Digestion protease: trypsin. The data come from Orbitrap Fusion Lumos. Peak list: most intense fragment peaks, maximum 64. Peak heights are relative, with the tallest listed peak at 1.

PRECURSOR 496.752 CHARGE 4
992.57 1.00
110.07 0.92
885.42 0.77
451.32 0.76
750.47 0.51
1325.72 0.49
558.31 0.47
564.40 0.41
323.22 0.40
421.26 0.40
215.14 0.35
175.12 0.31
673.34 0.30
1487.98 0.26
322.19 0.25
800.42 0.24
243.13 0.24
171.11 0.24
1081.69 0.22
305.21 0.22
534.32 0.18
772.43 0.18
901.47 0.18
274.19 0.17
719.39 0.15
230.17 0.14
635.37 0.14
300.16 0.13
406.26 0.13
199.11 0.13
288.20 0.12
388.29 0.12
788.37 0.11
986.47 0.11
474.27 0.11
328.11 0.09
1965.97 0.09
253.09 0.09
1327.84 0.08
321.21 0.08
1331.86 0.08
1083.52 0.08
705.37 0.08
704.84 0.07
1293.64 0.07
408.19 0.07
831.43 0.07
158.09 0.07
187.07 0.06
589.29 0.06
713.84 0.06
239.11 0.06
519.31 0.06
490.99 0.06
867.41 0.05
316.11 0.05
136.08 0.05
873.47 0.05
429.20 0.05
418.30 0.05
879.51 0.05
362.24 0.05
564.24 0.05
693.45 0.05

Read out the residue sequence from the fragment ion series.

From precursor m/z 496.752 and charge 4+, the neutral mass comes to 1982.979 Da.

From the C-terminus, the y series, with water plus one proton (19.018) as its origin:
y1 175.12: +156.10 = R
y2 322.19: +147.07 = F
y3 421.26: +99.07 = V
y4 558.31: +137.05 = H
y5 673.34: +115.03 = D
y6 788.37: +115.03 = D
y7 885.42: +97.05 = P
y8 986.47: +101.05 = T
y9 1083.52: +97.05 = P
What is left from the last y ion to MH+: 900.47 = a gap (residues unknown)

b ladder, starting at 1.007 for a proton, read from the N-terminus:
b1 406.26: +405.25 = T with the terminal +304.21
b2 534.32: +128.06 = Q
b4 800.42: +266.10 = perhaps E + H (order unknown)
b5 901.47: +101.05 = T

What the steps support is [+304.2071]-TQ<gap 266.10>TPTPDDHVFR; they leave the rest open.

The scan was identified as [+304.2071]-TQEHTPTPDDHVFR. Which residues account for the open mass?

Gap 266.10 -> EH (266.102)
Total: 1982.977 Da calculated, 1982.979 Da from the precursor.

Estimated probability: 99%
Matched peaks: imm(H) 110.07, y1-NH3 158.09, y1 175.12, TPT internal 300.16, intact tag 305.21, y2 322.19, PDD internal 328.11, b1 406.26, y3 421.26, b2 534.32, y4 558.31, PDDHV internal 564.24, a3 635.37, y5 673.34, b10-H2O^2+ 704.84, b10^2+ 713.84, a4 772.43, y6 788.37, b4 800.42, y7-H2O 867.41, a5 873.47, y7 885.42, b5 901.47, y8 986.47, y9 1083.52, b9-H2O 1293.64